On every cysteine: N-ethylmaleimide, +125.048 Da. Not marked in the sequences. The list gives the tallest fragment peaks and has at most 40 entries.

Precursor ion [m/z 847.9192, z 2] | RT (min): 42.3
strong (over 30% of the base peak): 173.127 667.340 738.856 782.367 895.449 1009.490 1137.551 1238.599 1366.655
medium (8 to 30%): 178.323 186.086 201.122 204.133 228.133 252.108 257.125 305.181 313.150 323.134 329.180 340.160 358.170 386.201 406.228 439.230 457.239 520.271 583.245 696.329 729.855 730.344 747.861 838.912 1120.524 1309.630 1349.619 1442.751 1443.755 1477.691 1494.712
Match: TVQGATQNIDFNTTGK
Conf.: almost certain, 99%
Molecular formula: C71H115N21O27 | Theoretical neutral mass: 1693.8271 Da | Precursor mass error: -1.9 ppm | Intensity explained: 86% | Backbone bonds with an ion: 13 of 15 | Precursor neutral mass: 1693.824 Da | Specificity: one end was not made by the enzyme
What each peak is: a(2) at 173.13 | internal QG at 186.09 | b(2) at 201.12 | y(2) at 204.13 | internal VQ at 228.13 | internal QGA at 257.13 | y(3) at 305.18 | b(3) at 329.18 | internal QGAT at 358.17 | b(4) at 386.20 | y(4) at 406.23 | b(5)-H2O at 439.23 | b(5) at 457.24 | y(5) at 520.27 | y(6) at 667.34 | y(14)-H2O++ at 738.86 | y(14)++ at 747.86 | y(7) at 782.37 | parent-H2O++ at 838.91 | y(8) at 895.45 | y(9) at 1009.49 | y(10)-NH3 at 1120.52 | y(10) at 1137.55 | y(11) at 1238.60 | y(12) at 1309.63 | y(13)-NH3 at 1349.62 | y(13) at 1366.66 | y(14)-NH3 at 1477.69 | y(14) at 1494.71

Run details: Species listed for the study: Yarrowia lipolytica and Rhodotorula toruloides. The sample: strain: IFO0880; material: cells; method: label-free data-dependent acquisition, Orbitrap Fusion Lumos. The protease here was trypsin. The method of fragmentation was HCD.